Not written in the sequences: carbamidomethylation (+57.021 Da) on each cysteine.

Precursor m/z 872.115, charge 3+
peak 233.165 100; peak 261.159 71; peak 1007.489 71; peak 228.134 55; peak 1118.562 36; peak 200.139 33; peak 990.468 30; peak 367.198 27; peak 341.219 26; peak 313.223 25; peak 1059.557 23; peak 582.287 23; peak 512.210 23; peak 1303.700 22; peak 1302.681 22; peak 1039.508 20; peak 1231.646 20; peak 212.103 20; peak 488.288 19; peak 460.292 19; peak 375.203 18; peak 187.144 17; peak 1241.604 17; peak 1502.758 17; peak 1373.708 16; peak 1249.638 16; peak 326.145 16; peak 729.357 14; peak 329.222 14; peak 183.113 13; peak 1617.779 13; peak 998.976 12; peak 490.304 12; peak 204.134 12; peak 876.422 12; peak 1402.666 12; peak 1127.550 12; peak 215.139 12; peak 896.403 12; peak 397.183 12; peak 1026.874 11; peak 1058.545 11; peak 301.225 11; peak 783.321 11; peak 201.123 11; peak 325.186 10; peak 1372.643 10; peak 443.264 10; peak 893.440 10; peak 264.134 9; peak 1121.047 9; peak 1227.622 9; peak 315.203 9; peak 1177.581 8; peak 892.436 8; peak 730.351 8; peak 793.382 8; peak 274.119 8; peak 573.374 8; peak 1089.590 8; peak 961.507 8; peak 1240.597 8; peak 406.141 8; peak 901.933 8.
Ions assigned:
ion	m/z
a_2	233.17
b_2	261.16
y_18++	1007.49
int LGG	228.13
y_9	1118.56
y_8	990.47
y_3	367.20
int LGGL	341.22
int AIK	313.22
y_5	582.29
int PNNAD	512.21
y_11	1302.68
y_10	1231.65
int PN	212.10
b_5	488.29
a_5	460.29
int FLGG	375.20
b_12	1241.60
y_13	1502.76
y_12	1373.71
int PNN	326.15
y_6	729.36
y_14	1617.78
y_18-NH3++	998.98
y_2	204.13
y_7	876.42
int PNNA	397.18
int LPN	325.19
y_21++	1121.05
y_22++	1177.58
y_16++	901.93
Interpretation: IFLGGLPNNADEAAIKNFFSQYGK
Match probability: 99%
Elemental formula: C121H180N30O35 | Backbone bonds with an ion: 17 of 23 | Protein: RRM domain-containing protein (DPMN_103556, A0A9D4JZA4) | Position in protein: 144-167 | Protein's organism: Dreissena polymorpha | Residues whose order the peaks leave open: I1-F2, P7-N8, N9-A10, S20-Q21, G23-K24

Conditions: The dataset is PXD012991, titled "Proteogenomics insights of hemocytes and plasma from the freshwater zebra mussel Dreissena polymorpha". organism=Dreissena polymorpha. The proteins underwent trypsin digestion. MS/MS acquired on Q Exactive.